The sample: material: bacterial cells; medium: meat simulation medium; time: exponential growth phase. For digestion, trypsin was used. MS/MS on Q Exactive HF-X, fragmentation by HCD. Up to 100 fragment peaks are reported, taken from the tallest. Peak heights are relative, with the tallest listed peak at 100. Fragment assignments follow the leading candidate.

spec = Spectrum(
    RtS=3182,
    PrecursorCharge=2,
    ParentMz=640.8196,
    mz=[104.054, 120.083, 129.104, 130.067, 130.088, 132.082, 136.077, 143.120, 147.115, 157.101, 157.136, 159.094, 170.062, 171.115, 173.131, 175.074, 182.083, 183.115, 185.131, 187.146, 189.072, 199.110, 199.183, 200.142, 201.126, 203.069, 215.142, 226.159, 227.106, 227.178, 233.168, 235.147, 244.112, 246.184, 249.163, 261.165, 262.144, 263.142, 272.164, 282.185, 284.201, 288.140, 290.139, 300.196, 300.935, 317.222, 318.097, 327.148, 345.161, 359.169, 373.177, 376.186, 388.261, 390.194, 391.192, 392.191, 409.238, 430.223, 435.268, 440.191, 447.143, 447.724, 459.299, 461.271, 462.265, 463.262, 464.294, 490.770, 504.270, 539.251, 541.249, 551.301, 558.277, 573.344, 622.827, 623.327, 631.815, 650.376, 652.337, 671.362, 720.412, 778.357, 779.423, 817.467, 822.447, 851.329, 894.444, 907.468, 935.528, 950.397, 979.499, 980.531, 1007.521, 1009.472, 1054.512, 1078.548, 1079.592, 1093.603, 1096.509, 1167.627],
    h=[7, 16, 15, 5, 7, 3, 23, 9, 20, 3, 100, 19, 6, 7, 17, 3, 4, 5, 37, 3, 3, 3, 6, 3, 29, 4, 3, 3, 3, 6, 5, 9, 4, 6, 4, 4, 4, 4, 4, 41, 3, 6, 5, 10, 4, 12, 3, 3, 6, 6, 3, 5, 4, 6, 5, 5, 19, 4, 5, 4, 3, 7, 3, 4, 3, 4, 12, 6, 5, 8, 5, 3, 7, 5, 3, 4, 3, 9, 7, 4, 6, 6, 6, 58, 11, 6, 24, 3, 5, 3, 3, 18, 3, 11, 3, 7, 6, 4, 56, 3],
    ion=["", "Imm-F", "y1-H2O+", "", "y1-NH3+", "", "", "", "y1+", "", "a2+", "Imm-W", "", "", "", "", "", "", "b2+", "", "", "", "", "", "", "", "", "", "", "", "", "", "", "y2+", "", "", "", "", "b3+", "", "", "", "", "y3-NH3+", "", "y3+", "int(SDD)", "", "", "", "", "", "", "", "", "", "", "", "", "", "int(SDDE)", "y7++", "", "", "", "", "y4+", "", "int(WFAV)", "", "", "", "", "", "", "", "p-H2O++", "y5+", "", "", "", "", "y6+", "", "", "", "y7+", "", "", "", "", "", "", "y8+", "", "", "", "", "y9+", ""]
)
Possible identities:
* ALSDDEWFAVK | 99%
PTMs: none
Monoisotopic mass: 1279.6085 Da
Backbone bonds with an ion: 9 of 10
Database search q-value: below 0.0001